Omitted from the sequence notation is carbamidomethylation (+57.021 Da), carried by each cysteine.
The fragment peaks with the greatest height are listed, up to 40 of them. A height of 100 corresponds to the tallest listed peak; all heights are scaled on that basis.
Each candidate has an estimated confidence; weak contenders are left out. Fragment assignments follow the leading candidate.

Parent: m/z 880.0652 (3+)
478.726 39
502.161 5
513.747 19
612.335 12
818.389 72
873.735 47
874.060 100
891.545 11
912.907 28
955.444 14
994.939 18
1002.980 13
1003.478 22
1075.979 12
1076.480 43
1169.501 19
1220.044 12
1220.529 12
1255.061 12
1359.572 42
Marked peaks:
y7	818.39
y8	955.44
y9++	513.75
y12	1359.57
y16++	912.91
y18++	1075.98
y22++	1255.06
prec-H2O+++	873.74
prec-NH3+++	874.06
y18++ 13C	1076.48
Ranked matches: {"KATADYYTHQVSMDAHGAHQSYR via the M+1 peak": "80%", "KATADYYTHQ[Deamidated]VSMDAHGAHQSYR": "5%", "anything else": "15%"}
Deamidation and a 13C precursor both add about 1 Da.
Observed mass: 2637.174 Da (M+1 peak)

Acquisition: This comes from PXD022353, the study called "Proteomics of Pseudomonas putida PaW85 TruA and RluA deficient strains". Sample origin: Pseudomonas putida KT2440. Experimental condition: strain: PaW85 (KT2440 isogenic); material: whole cells; genotype: truA deletion; medium: M9 glucose + casamino acids; time: mid-log phase. For digestion, trypsin was used. The instrument in this experiment was LTQ Orbitrap XL.